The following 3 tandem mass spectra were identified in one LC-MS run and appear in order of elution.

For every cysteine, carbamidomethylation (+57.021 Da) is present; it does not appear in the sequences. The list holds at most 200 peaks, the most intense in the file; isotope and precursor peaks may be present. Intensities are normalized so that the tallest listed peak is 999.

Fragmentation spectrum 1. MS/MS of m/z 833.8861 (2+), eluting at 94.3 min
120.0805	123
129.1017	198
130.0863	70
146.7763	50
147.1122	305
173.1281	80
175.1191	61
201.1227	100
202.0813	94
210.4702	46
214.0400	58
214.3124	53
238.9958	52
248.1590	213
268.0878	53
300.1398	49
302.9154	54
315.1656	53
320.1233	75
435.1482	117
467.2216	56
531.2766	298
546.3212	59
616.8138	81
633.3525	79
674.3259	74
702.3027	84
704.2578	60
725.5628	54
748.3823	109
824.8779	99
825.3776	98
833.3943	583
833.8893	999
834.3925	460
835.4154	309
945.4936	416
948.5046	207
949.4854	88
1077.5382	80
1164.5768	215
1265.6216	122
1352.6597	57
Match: FGDDTWGQTKGPETK [very likely]
Modifications: none; Calculated mass: 1665.7635 Da; Precursor neutral mass: 1665.758 Da
Fragment ions: 120.08 -> F immonium, 129.10 -> y1-H2O, 130.09 -> y1-NH3, 147.11 -> y1, 248.16 -> y2, 320.12 -> b3, 435.15 -> b4, 531.28 -> y5, 616.81 -> y11^2, 674.33 -> y12^2, 704.26 -> b6-H2O, 824.88 -> parent-H2O^2, 825.38 -> parent-H2O^2 13C, 833.89 -> parent^2, 834.39 -> parent^2 13C, 945.49 -> y9

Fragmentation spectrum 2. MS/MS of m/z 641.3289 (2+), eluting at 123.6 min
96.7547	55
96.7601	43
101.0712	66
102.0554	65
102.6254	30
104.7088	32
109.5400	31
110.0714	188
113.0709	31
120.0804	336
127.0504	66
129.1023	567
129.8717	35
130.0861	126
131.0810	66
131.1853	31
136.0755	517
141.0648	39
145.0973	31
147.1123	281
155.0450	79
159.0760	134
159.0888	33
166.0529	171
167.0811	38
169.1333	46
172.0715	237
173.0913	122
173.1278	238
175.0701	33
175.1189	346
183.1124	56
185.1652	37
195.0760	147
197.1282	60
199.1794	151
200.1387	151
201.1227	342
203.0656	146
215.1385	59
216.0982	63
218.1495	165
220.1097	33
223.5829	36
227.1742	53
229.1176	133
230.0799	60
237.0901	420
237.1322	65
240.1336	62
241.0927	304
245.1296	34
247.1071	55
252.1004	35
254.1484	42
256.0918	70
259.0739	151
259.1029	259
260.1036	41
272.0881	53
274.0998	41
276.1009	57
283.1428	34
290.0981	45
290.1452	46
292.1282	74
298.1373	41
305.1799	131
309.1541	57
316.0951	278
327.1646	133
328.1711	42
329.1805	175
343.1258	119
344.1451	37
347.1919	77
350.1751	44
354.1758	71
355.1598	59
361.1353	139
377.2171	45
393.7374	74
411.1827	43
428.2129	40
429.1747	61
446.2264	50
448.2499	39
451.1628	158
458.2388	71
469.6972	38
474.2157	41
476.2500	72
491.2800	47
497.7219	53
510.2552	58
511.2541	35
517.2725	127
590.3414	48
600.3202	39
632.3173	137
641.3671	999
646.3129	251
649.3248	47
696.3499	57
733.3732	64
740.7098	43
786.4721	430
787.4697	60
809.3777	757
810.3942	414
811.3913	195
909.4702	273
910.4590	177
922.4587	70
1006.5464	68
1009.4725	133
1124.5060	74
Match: QM[+15.9949]GYPVVSVSAK [very likely]
Modifications: oxidation on M2; Calculated mass: 1280.6435 Da; Precursor neutral mass: 1280.643 Da
Fragment ions: 101.07 -> a1, 129.10 -> y1-H2O, 130.09 -> y1-NH3, 136.08 -> Y immonium, 147.11 -> y1, 200.14 -> y2-H2O, 201.12 -> y2-NH3, 218.15 -> y2, 259.07 -> b2-NH3, 276.10 -> b2, 305.18 -> y3, 316.10 -> b3-NH3, 393.74 -> y8^2, 491.28 -> y5, 590.34 -> y6, 632.32 -> parent-H2O^2, 786.47 -> y8, 787.47 -> y8 13C, 1006.55 -> y10
Another precursor seems to contribute: ASDSLYENLDR, charge 2, m/z 641.80; its peaks: 159.08 -> b2, 175.12 -> y1, 274.10 -> b3, 290.15 -> y2, 361.14 -> b4, 474.22 -> b5, 517.27 -> y4, 646.31 -> y5, 809.38 -> y6, 922.46 -> y7

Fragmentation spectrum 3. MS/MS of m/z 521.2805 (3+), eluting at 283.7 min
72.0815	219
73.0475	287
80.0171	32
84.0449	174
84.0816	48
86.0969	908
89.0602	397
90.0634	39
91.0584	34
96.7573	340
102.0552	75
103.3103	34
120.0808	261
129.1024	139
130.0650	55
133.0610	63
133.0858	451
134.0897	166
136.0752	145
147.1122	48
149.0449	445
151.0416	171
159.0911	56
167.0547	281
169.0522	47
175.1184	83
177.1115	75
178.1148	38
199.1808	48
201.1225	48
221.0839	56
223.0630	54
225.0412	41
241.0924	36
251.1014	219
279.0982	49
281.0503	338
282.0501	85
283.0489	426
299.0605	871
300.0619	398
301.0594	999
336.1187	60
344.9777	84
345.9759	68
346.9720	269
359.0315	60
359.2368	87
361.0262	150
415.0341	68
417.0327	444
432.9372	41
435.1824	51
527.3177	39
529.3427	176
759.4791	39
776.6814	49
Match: DYGVLLEDQGIALR [very likely]
Modifications: none; Calculated mass: 1560.8148 Da; Precursor neutral mass: 1560.820 Da
Fragment ions: 72.08 -> V immonium, 84.04 -> E-H2O immonium, 86.10 -> L/I immonium, 102.06 -> E immonium, 136.08 -> Y immonium, 175.12 -> y1, 251.10 -> a2, 279.10 -> b2, 336.12 -> b3, 359.24 -> y3, 435.18 -> b4, 529.34 -> y5

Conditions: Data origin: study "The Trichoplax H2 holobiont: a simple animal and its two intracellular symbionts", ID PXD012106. Sample: Trichoplax sp. H2. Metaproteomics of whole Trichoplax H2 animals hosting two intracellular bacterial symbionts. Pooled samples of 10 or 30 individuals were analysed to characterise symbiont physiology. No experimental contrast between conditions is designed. The sample: material: whole animals. Cleaved with trypsin. Fragmentation by HCD; spectra measured on Q Exactive.